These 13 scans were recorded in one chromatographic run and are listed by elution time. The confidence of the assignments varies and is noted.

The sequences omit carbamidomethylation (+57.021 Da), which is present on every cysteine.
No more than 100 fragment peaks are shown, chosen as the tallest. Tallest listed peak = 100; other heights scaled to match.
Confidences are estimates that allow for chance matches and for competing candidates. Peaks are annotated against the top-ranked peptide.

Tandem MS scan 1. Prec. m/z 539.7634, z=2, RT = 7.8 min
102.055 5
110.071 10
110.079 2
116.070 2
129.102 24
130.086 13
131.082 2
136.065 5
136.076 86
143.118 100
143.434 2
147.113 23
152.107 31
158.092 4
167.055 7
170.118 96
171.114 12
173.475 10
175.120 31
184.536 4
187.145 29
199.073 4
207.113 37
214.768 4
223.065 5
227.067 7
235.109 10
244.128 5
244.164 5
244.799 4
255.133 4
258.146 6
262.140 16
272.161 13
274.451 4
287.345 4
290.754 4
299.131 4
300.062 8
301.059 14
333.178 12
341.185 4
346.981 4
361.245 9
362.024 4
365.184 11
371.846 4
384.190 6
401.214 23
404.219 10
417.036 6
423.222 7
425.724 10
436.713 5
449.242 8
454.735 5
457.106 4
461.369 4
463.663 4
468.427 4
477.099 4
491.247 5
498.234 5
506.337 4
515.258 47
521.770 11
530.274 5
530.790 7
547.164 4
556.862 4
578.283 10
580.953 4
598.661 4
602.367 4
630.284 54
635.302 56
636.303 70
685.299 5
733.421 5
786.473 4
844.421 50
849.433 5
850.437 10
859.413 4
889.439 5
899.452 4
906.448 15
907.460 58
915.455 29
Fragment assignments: immonium E at 102.055, immonium Y at 136.076, y1-NH3 at 158.092, y1 at 175.120, a2 at 207.113, b2 at 235.109, y3-NH3 at 384.190, y3 at 401.214, b3 at 449.242, y4-NH3 at 498.234, y4 at 515.258, y5 at 630.284, y6 at 844.421, y7 at 915.455
Proposed sequence: YAK[+86.0368]DNPER
P(correct): 90%
Mods: hydroxyisobutyrylation on K3 | Mass error: +2.9 ppm | Intensity explained: 30% | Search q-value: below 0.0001

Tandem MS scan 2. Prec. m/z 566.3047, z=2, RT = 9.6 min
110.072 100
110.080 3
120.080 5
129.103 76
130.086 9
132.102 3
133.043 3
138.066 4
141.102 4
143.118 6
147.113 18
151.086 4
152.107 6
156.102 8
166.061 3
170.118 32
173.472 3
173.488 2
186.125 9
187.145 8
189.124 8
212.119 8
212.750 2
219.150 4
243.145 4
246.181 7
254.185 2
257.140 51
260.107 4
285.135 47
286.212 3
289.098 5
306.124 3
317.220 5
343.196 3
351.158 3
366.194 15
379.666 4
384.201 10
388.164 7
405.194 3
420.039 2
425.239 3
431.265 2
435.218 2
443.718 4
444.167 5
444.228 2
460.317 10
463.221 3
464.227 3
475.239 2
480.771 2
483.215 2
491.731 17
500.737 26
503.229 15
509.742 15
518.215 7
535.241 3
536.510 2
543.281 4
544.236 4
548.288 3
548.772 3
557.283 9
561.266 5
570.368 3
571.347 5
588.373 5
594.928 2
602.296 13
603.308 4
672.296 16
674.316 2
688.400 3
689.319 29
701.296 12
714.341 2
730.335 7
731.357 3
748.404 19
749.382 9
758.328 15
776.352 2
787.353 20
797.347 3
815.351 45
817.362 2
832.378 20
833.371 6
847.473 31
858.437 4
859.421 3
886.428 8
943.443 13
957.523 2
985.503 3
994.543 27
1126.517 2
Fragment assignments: immonium H at 110.072, immonium F at 120.080, y1-H2O at 129.103, y1-NH3 at 130.086, immonium C(cam) at 133.043, y1 at 147.113, y2 at 246.181, a2 at 257.140, b2 at 285.135, b3-H2O at 366.194, b3 at 384.201, internal-VCQ at 388.164, b6 2+ at 443.718, y3 at 460.317, internal-CQK[+86.0368] at 503.229, b4 at 544.236, y4-NH3 at 571.347, y4 at 588.373, internal-VCQK[+86.0368] at 602.296, b5 at 672.296, y5 at 748.404, y6 at 847.473, a6 at 858.437, b6 at 886.428, b7 at 985.503, y7 at 994.543
Proposed sequence: HFVCQK[+86.0368]VK
P(correct): 90%
Mods: hydroxyisobutyrylation on K6 | Mass error: +3.7 ppm | Intensity explained: 51% | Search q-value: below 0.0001

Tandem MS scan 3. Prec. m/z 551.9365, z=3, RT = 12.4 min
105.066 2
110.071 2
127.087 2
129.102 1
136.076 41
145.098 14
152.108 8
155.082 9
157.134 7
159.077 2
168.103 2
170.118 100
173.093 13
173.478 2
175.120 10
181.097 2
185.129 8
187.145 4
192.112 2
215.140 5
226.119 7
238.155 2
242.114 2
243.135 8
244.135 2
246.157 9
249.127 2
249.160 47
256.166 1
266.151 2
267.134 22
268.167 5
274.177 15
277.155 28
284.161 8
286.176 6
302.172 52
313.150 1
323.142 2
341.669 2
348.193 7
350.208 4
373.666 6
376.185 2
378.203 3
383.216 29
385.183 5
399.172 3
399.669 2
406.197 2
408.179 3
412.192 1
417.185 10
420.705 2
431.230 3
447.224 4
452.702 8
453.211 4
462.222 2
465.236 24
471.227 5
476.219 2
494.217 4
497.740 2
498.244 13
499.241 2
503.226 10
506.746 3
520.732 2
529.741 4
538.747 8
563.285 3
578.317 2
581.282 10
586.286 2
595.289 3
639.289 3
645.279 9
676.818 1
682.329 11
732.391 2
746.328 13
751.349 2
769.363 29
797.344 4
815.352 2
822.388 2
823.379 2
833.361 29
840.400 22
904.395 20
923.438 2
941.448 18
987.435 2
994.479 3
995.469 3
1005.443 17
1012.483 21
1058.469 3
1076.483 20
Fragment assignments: immonium H at 110.071, immonium Y at 136.076, internal-AT-CO at 145.098, internal-AT-H2O at 155.082, internal-LA-CO at 157.134, internal-AS at 159.077, internal-AT at 173.093, y1 at 175.120, internal-LA at 185.129, y3 2+ at 192.112, y2 at 246.157, internal-YL-CO at 249.160, internal-LAT-H2O at 268.167, a2 at 274.177, internal-YL at 277.155, b2-H2O at 284.161, internal-LAT at 286.176, b2 at 302.172, y5 2+ at 323.142, y6-CH4SO 2+ at 341.669, internal-YLA at 348.193, internal-K[+86.0368]Y-CO at 350.208, y6 2+ at 373.666, internal-K[+86.0368]Y at 378.203, y3 at 383.216, y7-CH4SO 2+ at 385.183, y7-H2O 2+ at 408.179, y7 2+ at 417.185, y8-CH4SO 2+ at 420.705, b3-H2O at 447.224, y8 2+ at 452.702, b3 at 465.236, y9-CH4SO 2+ at 471.227, y9-H2O 2+ at 494.217, y4 at 498.244, y9 2+ at 503.226, y10-CH4SO 2+ at 506.746, y10-H2O 2+ at 529.741, y10 2+ at 538.747, y11-CH4SO 2+ at 563.285, b4 at 578.317, y5-CH4SO at 581.282, y11-H2O 2+ at 586.286, y11 2+ at 595.289, y5 at 645.279, y12 2+ at 676.818, y6-CH4SO at 682.329, b6-H2O at 732.391, y6 at 746.328, y7-CH4SO at 769.363, y7-H2O at 815.352, y7 at 833.361, y8-CH4SO at 840.400, y8 at 904.395, y9-CH4SO at 941.448, y9-H2O at 987.435, y9 at 1005.443, y10-CH4SO at 1012.483, y10-H2O at 1058.469, y10 at 1076.483
Proposed sequence: SK[+86.0368]YLATASTM[+15.9949]DHAR
P(correct): 90%
Mods: hydroxyisobutyrylation on K2 and oxidation on M10 | Mass error: +2.9 ppm | Intensity explained: 75% | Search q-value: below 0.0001

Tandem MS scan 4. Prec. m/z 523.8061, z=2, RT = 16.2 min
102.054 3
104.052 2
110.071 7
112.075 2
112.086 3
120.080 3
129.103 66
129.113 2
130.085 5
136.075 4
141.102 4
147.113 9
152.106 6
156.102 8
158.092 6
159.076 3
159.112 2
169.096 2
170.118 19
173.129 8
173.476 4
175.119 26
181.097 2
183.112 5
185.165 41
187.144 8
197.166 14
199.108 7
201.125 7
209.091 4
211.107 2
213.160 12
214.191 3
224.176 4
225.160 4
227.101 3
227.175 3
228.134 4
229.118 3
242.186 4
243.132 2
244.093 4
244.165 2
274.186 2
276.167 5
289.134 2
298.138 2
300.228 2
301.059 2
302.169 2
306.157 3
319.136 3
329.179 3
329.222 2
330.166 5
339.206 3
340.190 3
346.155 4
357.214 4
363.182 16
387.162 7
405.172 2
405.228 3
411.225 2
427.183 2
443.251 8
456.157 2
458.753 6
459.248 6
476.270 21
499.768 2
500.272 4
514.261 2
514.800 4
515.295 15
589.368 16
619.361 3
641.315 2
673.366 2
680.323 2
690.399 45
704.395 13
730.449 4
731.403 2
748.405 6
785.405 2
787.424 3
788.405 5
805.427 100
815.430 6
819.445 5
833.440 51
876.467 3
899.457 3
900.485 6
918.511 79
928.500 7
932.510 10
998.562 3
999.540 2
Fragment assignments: immonium M at 104.052, immonium R-NH3 at 112.086, immonium R at 129.113, y1-NH3 at 158.092, y1 at 175.119, internal-LD-CO at 201.125, a2 at 214.191, b2-H2O at 224.176, b2-NH3 at 225.160, internal-LD at 229.118, b2 at 242.186, y2-NH3 at 289.134, y2 at 306.157, a3 at 329.222, internal-DK[+86.0368] at 330.166, b3-H2O at 339.206, b3-NH3 at 340.190, y3-NH3 at 346.155, b3 at 357.214, y3 at 363.182, internal-LDK[+86.0368] at 443.251, y4 at 476.270, internal-DK[+86.0368]LG at 500.272, parent-H2O 2+ at 514.800, parent-NH3 2+ at 515.295, y5-NH3 at 673.366, y5 at 690.399, y6-NH3 at 788.405, y6 at 805.427, y7 at 918.511
Proposed sequence: KLDK[+86.0368]LGMR
P(correct): 90%
Mods: hydroxyisobutyrylation on K4 | Mass error: +2.1 ppm | Intensity explained: 45% | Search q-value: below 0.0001

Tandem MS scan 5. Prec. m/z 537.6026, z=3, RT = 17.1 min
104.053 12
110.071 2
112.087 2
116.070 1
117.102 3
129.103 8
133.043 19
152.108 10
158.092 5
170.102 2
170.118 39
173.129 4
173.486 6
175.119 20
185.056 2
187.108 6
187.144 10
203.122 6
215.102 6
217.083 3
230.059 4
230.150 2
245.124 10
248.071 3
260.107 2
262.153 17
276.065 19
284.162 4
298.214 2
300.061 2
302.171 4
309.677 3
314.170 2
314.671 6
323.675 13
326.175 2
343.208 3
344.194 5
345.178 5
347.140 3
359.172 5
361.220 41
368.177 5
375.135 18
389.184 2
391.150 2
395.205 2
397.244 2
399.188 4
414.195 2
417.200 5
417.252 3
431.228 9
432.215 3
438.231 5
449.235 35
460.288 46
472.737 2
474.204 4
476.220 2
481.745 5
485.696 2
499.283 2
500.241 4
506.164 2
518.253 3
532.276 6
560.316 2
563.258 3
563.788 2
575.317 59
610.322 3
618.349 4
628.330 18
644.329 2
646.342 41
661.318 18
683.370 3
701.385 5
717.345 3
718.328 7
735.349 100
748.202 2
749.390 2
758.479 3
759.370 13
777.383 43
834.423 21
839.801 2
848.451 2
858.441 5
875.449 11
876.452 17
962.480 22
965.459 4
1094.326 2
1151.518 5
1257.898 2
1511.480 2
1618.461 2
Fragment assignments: immonium M at 104.053, immonium R-NH3 at 112.087, immonium C(cam) at 133.043, y1-NH3 at 158.092, y1 at 175.119, internal-VS at 187.108, internal-DV at 215.102, internal-TD at 217.083, b2 at 230.150, y2-NH3 at 245.124, internal-CD-CO at 248.071, internal-VC at 260.107, y2 at 262.153, internal-CD at 276.065, internal-SK[+86.0368]-H2O at 284.162, internal-SK[+86.0368] at 302.171, internal-DVV at 314.170, b5-H2O 2+ at 314.671, b5 2+ at 323.675, y3-H2O at 343.208, y3-NH3 at 344.194, b3 at 345.178, y6-H2O 2+ at 359.172, y3 at 361.220, y6 2+ at 368.177, internal-VCD at 375.135, internal-MVC at 391.150, internal-DSK[+86.0368]-H2O at 399.188, b4-H2O at 414.195, internal-DSK[+86.0368] at 417.200, b4 at 432.215, y4 at 460.288, internal-VCDV at 474.204, y5 at 575.317, a5 at 618.349, b5-H2O at 628.330, b5 at 646.342, y6-NH3 at 718.328, y6 at 735.349, a6 at 749.390, b6-H2O at 759.370, b6 at 777.383, y7 at 834.423, a7 at 848.451, b7-H2O at 858.441, b7 at 876.452, y8 at 965.459, b9 at 1151.518
Proposed sequence: KTDSK[+86.0368]MVCDVVSR
P(correct): 90%
Mods: hydroxyisobutyrylation on K5 | Mass error: +3.5 ppm | Intensity explained: 70% | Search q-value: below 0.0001

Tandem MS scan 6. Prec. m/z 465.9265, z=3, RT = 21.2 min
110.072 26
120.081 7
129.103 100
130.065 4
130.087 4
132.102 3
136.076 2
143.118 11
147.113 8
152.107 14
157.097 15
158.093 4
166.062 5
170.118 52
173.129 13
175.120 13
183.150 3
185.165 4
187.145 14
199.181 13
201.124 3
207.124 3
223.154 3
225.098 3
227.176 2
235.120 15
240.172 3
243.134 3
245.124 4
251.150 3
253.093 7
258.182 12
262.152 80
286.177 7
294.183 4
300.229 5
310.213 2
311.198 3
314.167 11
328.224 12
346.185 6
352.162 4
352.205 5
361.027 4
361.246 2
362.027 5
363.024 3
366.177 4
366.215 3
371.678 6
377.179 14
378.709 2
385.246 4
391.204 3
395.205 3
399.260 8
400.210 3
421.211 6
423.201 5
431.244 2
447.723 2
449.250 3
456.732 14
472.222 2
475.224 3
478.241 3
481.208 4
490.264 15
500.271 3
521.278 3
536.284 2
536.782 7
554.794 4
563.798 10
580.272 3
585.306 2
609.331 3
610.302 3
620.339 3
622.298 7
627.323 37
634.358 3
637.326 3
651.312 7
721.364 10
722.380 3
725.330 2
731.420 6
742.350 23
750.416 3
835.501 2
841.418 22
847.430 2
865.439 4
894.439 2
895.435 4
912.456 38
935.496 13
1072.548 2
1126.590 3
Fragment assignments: immonium H at 110.072, immonium F at 120.081, y1-NH3 at 158.093, y1 at 175.120, a2 at 199.181, b2 at 227.176, y3 at 346.185, y4 at 475.224, y8 2+ at 536.782, y9 2+ at 585.306, y5 at 622.298, y6 at 721.364, y7 at 935.496, y8 at 1072.548
Proposed sequence: LLPHK[+86.0368]VFEGNR
P(correct): 40%

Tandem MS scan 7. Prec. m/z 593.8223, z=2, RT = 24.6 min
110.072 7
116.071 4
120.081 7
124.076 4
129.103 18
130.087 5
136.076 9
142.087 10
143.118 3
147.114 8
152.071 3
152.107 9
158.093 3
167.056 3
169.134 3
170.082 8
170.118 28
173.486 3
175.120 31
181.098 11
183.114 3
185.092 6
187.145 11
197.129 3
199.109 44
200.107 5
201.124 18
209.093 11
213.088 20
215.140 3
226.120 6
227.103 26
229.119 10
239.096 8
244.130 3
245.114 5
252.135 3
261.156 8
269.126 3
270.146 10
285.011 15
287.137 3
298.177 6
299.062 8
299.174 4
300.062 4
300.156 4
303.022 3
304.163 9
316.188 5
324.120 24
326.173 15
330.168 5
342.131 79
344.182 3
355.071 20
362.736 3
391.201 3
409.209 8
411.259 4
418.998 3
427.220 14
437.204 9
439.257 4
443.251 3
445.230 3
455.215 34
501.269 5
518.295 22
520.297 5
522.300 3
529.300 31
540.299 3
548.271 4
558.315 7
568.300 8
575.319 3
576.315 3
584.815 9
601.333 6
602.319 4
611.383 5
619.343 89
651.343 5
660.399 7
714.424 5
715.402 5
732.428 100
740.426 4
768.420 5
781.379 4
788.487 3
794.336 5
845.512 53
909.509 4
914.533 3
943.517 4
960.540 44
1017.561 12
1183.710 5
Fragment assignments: y1-NH3 at 158.093, y1 at 175.120, a2 at 215.140, y2-NH3 at 287.137, y2 at 304.163, b3 at 330.168, b4-H2O at 409.209, b4 at 427.220, y3-NH3 at 501.269, y3 at 518.295, y8-H2O 2+ at 520.297, y8 2+ at 529.300, parent-H2O 2+ at 584.815, b6-H2O at 651.343
Proposed sequence: ELSPELK[+86.0368]ER
P(correct): 40%

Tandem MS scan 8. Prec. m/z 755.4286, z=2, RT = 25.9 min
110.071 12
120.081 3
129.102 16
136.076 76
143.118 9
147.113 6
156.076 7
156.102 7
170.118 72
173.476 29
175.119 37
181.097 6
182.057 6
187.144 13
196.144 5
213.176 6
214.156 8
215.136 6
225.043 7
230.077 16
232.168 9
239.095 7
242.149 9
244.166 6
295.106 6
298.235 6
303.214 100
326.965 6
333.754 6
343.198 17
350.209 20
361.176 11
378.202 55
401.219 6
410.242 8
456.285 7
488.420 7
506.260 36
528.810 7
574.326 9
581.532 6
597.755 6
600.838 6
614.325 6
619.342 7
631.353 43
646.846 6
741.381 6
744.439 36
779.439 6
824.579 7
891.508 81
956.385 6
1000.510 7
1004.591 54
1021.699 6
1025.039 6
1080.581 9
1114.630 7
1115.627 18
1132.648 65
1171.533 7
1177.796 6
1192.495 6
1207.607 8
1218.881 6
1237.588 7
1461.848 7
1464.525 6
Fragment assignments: immonium F at 120.081, immonium Y at 136.076, y1 at 175.119, internal-QI-CO at 214.156, internal-QI at 242.149, y2 at 303.214, internal-K[+86.0368]Q at 343.198, a2 at 350.209, b2-NH3 at 361.176, b2 at 378.202, y3-NH3 at 401.219, internal-K[+86.0368]QI at 456.285, b3 at 506.260, y5 at 574.326, y6-NH3 at 614.325, b4 at 619.342, y6 at 631.353, y7 at 744.439, y8 at 891.508, y9 at 1004.591, y10-H2O at 1114.630, y10-NH3 at 1115.627, y10 at 1132.648
Proposed sequence: YK[+86.0368]QIFLGGVDKR
P(correct): 90%
Mods: hydroxyisobutyrylation on K2 | Mass error: +5.0 ppm | Intensity explained: 63% | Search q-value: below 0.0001

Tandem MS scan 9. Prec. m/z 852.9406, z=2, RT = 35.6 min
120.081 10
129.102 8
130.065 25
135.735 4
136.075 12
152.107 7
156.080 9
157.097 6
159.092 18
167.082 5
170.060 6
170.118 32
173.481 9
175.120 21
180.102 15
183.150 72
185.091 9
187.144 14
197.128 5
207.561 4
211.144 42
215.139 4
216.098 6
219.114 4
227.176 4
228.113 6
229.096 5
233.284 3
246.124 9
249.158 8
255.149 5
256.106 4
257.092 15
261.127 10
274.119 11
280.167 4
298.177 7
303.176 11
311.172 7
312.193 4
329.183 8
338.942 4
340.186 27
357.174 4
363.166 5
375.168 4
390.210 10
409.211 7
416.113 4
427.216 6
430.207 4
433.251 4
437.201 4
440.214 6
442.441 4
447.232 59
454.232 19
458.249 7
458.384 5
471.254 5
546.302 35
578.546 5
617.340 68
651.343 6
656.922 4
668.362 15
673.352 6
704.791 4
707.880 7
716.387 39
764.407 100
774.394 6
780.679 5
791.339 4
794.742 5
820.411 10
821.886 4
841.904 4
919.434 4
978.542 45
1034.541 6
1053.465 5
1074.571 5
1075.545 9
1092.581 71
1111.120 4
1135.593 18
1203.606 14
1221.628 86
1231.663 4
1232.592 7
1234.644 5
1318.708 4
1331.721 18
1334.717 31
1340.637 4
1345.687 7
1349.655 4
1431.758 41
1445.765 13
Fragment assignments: immonium F at 120.081, internal-VG-CO at 129.102, internal-VG at 157.097, immonium W at 159.092, internal-SP-H2O at 167.082, y1 at 175.120, internal-PL-CO at 183.150, internal-SP at 185.091, internal-PL at 211.144, internal-SGA at 216.098, internal-FA at 219.114, a2 at 246.124, b2-H2O at 256.106, b2 at 274.119, internal-SPL-H2O at 280.167, internal-SPL at 298.177, y3 at 303.176, internal-NK[+86.0368] at 329.183, internal-PLE at 340.186, y4 at 390.210, y5-NH3 at 430.207, y5 at 447.232, internal-PLEN at 454.232, y6 at 546.302, y7 at 617.340, internal-PLENK[+86.0368] at 668.362, y13-NH3 2+ at 707.880, y13 2+ at 716.387, y8 at 764.407, y9 at 978.542, y10-H2O at 1074.571, y10-NH3 at 1075.545, y10 at 1092.581, y11-H2O at 1203.606, y11 at 1221.628, y12 at 1334.717, y13 at 1431.758
Proposed sequence: WSPLENK[+86.0368]FAVGSGAR
P(correct): 90%
Mods: hydroxyisobutyrylation on K7 | Mass error: +2.1 ppm | Intensity explained: 68% | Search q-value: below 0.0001

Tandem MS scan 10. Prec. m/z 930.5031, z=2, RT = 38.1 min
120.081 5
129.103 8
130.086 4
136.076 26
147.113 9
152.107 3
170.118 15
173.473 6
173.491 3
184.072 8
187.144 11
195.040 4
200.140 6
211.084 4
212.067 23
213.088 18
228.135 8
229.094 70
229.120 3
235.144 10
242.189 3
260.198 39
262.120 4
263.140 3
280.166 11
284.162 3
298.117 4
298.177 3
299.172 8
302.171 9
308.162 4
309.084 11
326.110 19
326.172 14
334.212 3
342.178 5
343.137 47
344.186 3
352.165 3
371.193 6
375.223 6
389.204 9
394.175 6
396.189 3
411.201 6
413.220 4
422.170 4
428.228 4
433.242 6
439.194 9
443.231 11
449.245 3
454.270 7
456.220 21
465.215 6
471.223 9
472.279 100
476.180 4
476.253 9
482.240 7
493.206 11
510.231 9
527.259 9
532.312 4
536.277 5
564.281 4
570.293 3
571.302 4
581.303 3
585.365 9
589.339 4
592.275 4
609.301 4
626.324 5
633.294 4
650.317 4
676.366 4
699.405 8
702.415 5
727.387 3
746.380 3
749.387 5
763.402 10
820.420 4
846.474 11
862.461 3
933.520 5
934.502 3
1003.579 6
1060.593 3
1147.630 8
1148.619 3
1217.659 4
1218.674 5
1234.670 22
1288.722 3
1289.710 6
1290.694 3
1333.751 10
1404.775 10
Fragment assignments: immonium F at 120.081, y1-H2O at 129.103, y1-NH3 at 130.086, y1 at 147.113, internal-NL-CO at 200.140, b2-H2O at 211.084, b2-NH3 at 212.067, internal-PD at 213.088, internal-NL at 228.135, b2 at 229.094, internal-DL at 229.120, y2-H2O at 242.189, y2 at 260.198, internal-FN at 262.120, internal-SK[+86.0368]-H2O at 284.162, internal-NLA at 299.172, internal-SK[+86.0368] at 302.171, b3-NH3 at 326.110, internal-IPD at 326.172, internal-NNL at 342.178, b3 at 343.137, internal-SSK[+86.0368]-H2O at 371.193, y3 at 375.223, internal-SSK[+86.0368] at 389.204, a4 at 428.228, b4-NH3 at 439.194, y4-H2O at 454.270, b4 at 456.220, y4 at 472.279, internal-K[+86.0368]FN at 476.253, b5-NH3 at 510.231, b5 at 527.259, b10 2+ at 581.303, y5 at 585.365, internal-K[+86.0368]FNI at 589.339, b6-NH3 at 609.301, b6 at 626.324, y6 at 699.405, y7 at 846.474, y9 at 1147.630, y10 at 1234.670, y11 at 1333.751, y12 at 1404.775
Proposed sequence: NNNLAVSSK[+86.0368]FNIPDLK
P(correct): 90%
Mods: hydroxyisobutyrylation on K9 | Mass error: +6.9 ppm | Intensity explained: 65% | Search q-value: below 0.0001

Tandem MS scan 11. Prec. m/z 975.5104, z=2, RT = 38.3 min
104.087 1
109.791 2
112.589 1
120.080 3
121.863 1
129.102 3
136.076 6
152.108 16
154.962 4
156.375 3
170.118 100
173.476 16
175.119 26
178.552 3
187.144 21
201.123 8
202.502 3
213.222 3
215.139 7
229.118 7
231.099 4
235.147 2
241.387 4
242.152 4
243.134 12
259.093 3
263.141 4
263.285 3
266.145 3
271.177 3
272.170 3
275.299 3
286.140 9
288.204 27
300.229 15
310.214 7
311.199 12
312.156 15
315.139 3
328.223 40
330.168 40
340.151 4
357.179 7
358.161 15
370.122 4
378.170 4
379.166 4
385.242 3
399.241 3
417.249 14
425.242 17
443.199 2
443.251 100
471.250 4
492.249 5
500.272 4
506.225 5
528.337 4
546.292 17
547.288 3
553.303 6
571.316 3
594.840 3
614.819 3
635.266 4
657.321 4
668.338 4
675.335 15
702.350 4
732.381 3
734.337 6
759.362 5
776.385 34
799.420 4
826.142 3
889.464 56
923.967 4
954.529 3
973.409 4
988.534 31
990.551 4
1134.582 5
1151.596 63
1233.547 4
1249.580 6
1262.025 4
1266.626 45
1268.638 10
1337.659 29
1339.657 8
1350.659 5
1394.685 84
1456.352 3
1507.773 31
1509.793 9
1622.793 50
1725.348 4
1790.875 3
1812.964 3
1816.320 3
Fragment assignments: immonium Y at 136.076, y1 at 175.119, internal-LT-CO at 187.144, internal-DL-CO at 201.123, internal-LT at 215.139, internal-DL at 229.118, internal-TE at 231.099, internal-LGA at 242.152, internal-EL at 243.134, internal-EE at 259.093, internal-YV at 263.141, y2-NH3 at 271.177, internal-DLG at 286.140, y2 at 288.204, a2 at 300.229, b2-H2O at 310.214, b2-NH3 at 311.199, b2 at 328.223, internal-K[+86.0368]D at 330.168, internal-DLGA at 357.179, internal-DYV at 378.170, y3 at 417.249, b3-H2O at 425.242, b3 at 443.251, internal-K[+86.0368]DLG at 500.272, y4 at 546.292, y5-H2O at 657.321, y5 at 675.335, y6 at 776.385, b7 at 799.420, y7 at 889.464, y8 at 988.534, y9 at 1151.596, y10 at 1266.626, y11 at 1337.659, y12 at 1394.685, y13 at 1507.773, y14 at 1622.793
Proposed sequence: LK[+86.0368]DLGADYVLTEEELR
P(correct): 90%
Mods: hydroxyisobutyrylation on K2 | Mass error: +3.5 ppm | Intensity explained: 69% | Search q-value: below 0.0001

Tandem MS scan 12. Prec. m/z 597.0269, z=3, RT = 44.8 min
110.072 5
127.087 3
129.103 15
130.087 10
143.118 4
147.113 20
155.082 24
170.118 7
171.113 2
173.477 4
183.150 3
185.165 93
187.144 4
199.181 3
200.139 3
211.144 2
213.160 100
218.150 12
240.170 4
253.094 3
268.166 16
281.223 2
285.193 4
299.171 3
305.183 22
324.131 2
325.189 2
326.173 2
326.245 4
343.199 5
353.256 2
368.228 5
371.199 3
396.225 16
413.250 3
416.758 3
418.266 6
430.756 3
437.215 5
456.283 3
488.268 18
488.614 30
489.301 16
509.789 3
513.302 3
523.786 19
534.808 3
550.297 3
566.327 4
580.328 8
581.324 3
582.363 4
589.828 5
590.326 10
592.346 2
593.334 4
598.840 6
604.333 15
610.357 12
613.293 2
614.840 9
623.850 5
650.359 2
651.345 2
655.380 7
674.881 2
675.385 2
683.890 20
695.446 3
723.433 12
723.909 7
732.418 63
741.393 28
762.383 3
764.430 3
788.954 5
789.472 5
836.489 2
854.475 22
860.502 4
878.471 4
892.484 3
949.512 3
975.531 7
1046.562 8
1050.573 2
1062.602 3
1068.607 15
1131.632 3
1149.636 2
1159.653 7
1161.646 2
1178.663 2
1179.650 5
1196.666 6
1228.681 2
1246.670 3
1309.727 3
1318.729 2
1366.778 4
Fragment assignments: immonium H at 110.072, internal-PG-CO at 127.087, y1-H2O at 129.103, y1-NH3 at 130.087, internal-GL-CO at 143.118, y1 at 147.113, internal-PG at 155.082, internal-GL at 171.113, internal-LP-CO at 183.150, a2 at 185.165, y2-H2O at 200.139, internal-LP at 211.144, b2 at 213.160, y2 at 218.150, internal-HD at 253.094, internal-LPG at 268.166, internal-GLQ at 299.171, y3 at 305.183, internal-HDA at 324.131, b3 at 326.245, internal-QK[+86.0368] at 343.199, y7 2+ at 371.199, internal-PGLQ at 396.225, y4 at 418.266, internal-LHDA at 437.215, internal-LQK[+86.0368] at 456.283, y13 3+ at 488.614, y5 at 489.301, internal-GLQK[+86.0368] at 513.302, y9 2+ at 534.808, y10-H2O 2+ at 589.828, y10-NH3 2+ at 590.326, y10 2+ at 598.840, y6 at 604.333, internal-PGLQK[+86.0368] at 610.357, y11 2+ at 655.380, y12-H2O 2+ at 674.881, y12-NH3 2+ at 675.385, y12 2+ at 683.890, y13-NH3 2+ at 723.909, y13 2+ at 732.418, y7 at 741.393, y14 2+ at 788.954, y15-H2O 2+ at 836.489, y8 at 854.475, y9 at 1068.607, y10-H2O at 1178.663, y10-NH3 at 1179.650, y10 at 1196.666, y12 at 1366.778
Proposed sequence: VLLPGLQK[+86.0368]LHDALSAK
P(correct): 90%
Mods: hydroxyisobutyrylation on K8 | Mass error: +4.4 ppm | Intensity explained: 76% | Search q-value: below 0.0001

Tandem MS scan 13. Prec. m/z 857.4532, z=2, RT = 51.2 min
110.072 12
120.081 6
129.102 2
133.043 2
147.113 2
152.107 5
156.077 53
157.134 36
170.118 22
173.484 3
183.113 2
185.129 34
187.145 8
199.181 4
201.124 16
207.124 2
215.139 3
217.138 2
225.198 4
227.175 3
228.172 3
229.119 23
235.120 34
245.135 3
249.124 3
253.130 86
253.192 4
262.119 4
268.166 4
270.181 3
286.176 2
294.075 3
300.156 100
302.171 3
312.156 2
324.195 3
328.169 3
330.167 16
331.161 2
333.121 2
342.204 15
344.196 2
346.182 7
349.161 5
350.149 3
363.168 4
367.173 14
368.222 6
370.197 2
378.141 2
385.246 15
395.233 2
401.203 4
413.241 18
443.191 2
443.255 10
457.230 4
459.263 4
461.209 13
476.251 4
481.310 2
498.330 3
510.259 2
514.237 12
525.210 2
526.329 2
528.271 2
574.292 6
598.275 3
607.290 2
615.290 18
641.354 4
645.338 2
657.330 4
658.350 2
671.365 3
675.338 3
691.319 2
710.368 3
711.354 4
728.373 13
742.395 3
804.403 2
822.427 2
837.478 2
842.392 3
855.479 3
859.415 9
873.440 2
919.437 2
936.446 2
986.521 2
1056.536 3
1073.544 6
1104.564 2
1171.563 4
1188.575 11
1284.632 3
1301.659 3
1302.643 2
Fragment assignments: immonium H at 110.072, immonium F at 120.081, y1 at 156.077, a2 at 157.134, b2 at 185.129, internal-LT-CO at 187.145, internal-LL-CO at 199.181, internal-LD-CO at 201.124, internal-LT at 215.139, internal-LL at 227.175, internal-LD at 229.119, y2-H2O at 235.120, internal-TF at 249.124, y2 at 253.130, internal-FN at 262.119, b3 at 300.156, internal-DK[+86.0368]-CO at 302.171, internal-DK[+86.0368] at 330.167, internal-LDL at 342.204, internal-K[+86.0368]M at 346.182, y3-H2O at 349.161, y3-NH3 at 350.149, internal-TFN at 363.168, y3 at 367.173, a4 at 385.246, b4-H2O at 395.233, b4 at 413.241, internal-LDK[+86.0368] at 443.255, internal-DLLD at 457.230, internal-K[+86.0368]ML at 459.263, internal-DK[+86.0368]M at 461.209, internal-LTFN at 476.251, a5 at 498.330, y4 at 514.237, b5 at 526.329, y8-H2O 2+ at 528.271, internal-LDK[+86.0368]M at 574.292, y5 at 615.290, b6 at 641.354, y6-H2O at 710.368, y6-NH3 at 711.354, y6 at 728.373, b7-H2O at 837.478, y7-NH3 at 842.392, b7 at 855.479, y7 at 859.415, b8 at 986.521, y8 at 1073.544, y9 at 1188.575, y10-NH3 at 1284.632, y10 at 1301.659
Proposed sequence: ALDLLDK[+86.0368]MLTFNPH
P(correct): 90%
Mods: hydroxyisobutyrylation on K7 | Mass error: +6.5 ppm | Intensity explained: 82% | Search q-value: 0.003 | Termini: one end was not made by the enzyme

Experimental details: Sample source (organism): Mus musculus. The proteins were cleaved with trypsin. Tandem mass spectra were obtained on Q Exactive Plus by means of HCD fragmentation.